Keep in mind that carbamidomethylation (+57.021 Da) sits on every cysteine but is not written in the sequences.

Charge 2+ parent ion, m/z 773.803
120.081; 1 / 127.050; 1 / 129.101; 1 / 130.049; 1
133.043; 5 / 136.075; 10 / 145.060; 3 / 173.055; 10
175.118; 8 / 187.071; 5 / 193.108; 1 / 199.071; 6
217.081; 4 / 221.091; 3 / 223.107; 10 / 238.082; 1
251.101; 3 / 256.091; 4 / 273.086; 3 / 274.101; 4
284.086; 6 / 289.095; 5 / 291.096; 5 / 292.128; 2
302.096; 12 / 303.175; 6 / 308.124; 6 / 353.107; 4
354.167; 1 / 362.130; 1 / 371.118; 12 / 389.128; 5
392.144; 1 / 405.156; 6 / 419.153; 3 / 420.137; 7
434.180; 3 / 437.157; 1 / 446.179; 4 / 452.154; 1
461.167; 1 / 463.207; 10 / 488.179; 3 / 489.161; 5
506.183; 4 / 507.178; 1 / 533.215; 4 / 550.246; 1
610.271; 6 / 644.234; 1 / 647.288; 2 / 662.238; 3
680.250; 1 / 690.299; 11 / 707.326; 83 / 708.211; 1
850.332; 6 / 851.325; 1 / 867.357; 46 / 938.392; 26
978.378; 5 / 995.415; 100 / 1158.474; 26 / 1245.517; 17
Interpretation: DGESYGACPFCQR (99%)
Modified residues: only the fixed ones
Elemental formula: C63H91N19O23S2
Calculated monoisotopic mass: 1545.5977 Da
Share of listed intensity explained: 89%
Bonds covered: 11 of 12
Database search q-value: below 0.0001
Organism: Mytilus edulis
Measured neutral mass: 1545.591 Da
Order not fixed by the main ion series: D1-G2
Peak annotations:
m/z 120.081: immonium F
m/z 133.043: immonium C(cam)
m/z 136.075: immonium Y
m/z 145.060: a2
m/z 173.055: b2
m/z 175.118: y1
m/z 187.071: int. GE
m/z 199.071: int. ES-H2O
m/z 217.081: int. ES
m/z 221.091: int. YG
m/z 223.107: int. SY-CO
m/z 251.101: int. SY
m/z 274.101: a3
m/z 284.086: b3-H2O
m/z 289.095: int. CQ
m/z 292.128: int. YGA
m/z 302.096: b3
m/z 303.175: y2
m/z 308.124: int. SYG
m/z 371.118: b4-H2O
m/z 389.128: b4
m/z 405.156: int. CPF
m/z 434.180: y6++
m/z 446.179: y3-NH3
m/z 463.207: y3
m/z 533.215: int. PFCQ
m/z 610.271: y4
m/z 662.238: b7-H2O
m/z 680.250: b7
m/z 690.299: y5-NH3
m/z 707.326: y5
m/z 850.332: y6-NH3
m/z 867.357: y6
m/z 938.392: y7
m/z 978.378: y8-NH3
m/z 995.415: y8
m/z 1158.474: y9
m/z 1245.517: y10

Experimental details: Sample source (organism): Mytilus edulis. Experimental condition: material: digestive gland mitochondria; extract: phosphoprotein enrichment; treatment: hypoxia-reoxygenation (10 min anoxia, 15 min reoxygenation). The protease here was trypsin. Which instrument? Q Exactive.